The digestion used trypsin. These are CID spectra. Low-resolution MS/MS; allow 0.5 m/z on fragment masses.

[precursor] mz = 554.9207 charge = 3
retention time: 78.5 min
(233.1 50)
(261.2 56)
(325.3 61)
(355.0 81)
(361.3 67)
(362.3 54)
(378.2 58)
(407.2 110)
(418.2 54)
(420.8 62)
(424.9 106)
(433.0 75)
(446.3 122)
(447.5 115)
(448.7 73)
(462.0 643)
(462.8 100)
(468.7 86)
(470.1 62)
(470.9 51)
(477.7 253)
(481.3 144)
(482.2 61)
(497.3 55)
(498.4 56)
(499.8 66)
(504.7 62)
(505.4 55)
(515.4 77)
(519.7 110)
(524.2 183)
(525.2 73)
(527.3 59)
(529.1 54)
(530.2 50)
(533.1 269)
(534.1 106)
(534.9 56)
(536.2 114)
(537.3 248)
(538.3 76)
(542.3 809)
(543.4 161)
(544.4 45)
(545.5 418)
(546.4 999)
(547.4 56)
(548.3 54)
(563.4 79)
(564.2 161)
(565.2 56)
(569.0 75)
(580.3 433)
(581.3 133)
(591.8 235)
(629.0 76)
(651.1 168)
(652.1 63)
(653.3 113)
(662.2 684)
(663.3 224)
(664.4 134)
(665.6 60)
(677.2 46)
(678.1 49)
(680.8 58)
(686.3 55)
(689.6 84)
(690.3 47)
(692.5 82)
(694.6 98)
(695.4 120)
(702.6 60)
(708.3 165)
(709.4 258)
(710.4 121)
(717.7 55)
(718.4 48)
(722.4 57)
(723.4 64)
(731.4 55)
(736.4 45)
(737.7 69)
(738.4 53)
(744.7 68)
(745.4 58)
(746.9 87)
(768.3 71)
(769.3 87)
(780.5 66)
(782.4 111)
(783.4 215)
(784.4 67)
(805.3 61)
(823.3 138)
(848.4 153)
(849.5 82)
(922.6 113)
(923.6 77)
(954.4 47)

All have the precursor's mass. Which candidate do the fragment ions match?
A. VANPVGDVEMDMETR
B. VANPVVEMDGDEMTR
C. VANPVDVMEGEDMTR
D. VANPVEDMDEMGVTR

B (VANPVVEMDGDEMTR).

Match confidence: very strong
Identified fragments: [(407.2, "y3"), (536.2, "y4"), (708.3, "y6"), (823.3, "y7"), (954.4, "y8"), (477.7, "y8(2+)"), (542.3, "y9(2+)"), (591.8, "y10(2+)"), (746.9, "y13(2+)"), (782.4, "y14(2+)"), (481.3, "b5"), (580.3, "b6"), (709.4, "b7"), (564.2, "b11(2+)"), (694.6, "b13(2+)"), (482.2, "b5 M+1"), (581.3, "b6 M+1"), (710.4, "b7 M+1")]